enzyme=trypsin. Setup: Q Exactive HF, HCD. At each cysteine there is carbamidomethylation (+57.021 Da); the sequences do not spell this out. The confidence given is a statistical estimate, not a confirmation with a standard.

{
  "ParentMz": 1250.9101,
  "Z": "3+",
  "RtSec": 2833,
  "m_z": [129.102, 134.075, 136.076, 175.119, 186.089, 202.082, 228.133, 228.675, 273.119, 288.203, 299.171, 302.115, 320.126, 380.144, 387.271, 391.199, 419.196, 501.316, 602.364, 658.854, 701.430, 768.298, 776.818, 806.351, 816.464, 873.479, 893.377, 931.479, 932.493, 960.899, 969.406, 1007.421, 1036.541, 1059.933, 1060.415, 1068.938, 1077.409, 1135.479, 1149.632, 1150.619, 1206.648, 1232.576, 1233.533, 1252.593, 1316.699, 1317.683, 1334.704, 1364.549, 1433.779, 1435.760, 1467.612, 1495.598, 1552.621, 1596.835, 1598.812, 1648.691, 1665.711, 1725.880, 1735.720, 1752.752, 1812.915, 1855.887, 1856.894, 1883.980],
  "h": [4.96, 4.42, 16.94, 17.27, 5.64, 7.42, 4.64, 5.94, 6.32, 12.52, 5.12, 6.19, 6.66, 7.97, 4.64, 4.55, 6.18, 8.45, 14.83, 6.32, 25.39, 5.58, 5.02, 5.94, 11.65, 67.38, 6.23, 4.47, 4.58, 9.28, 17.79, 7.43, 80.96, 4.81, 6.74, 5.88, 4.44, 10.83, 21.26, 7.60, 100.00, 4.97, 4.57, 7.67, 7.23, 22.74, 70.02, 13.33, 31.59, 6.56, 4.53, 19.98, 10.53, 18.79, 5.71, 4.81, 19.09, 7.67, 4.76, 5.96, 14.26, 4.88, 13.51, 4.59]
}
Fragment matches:
136.08 → immonium Y
175.12 → y1
186.09 → int(NA)
202.08 → int(SN)
228.13 → int(VQ)
273.12 → int(SNA)
288.20 → y2
299.17 → int(QGL)
302.12 → b3-H2O
320.13 → b3
380.14 → int(SEY)
387.27 → y3
391.20 → a4
419.20 → b4
501.32 → y4
602.36 → y5
658.85 → y12-H2O²⁺
701.43 → y6
768.30 → b14-NH3²⁺
776.82 → b14²⁺
806.35 → b7
816.46 → y7
873.48 → y8
893.38 → b8
960.90 → b18-NH3²⁺
969.41 → b18²⁺
1007.42 → b9
1036.54 → y9
1068.94 → b20-NH3²⁺
1135.48 → b10
1149.63 → y10
1206.65 → y11
1316.70 → y12-H2O
1317.68 → y12-NH3
1334.70 → y12
1364.55 → b12
1433.78 → y13
1467.61 → b27²⁺
1495.60 → b13
1552.62 → b14
1596.84 → y14
1648.69 → b15-NH3
1665.71 → b15
1725.88 → y15
1735.72 → b16-NH3
1752.75 → b16
1812.92 → y16
1883.98 → y17
Suggested sequence: TSMVYSHSNQDNMGLSNASEYVQGLYGDVTNVLR via the M+1 peak
Probability: 90%
Could also be: -
Stretches of unproven order: T1-M3, Y5-H7, D11-N12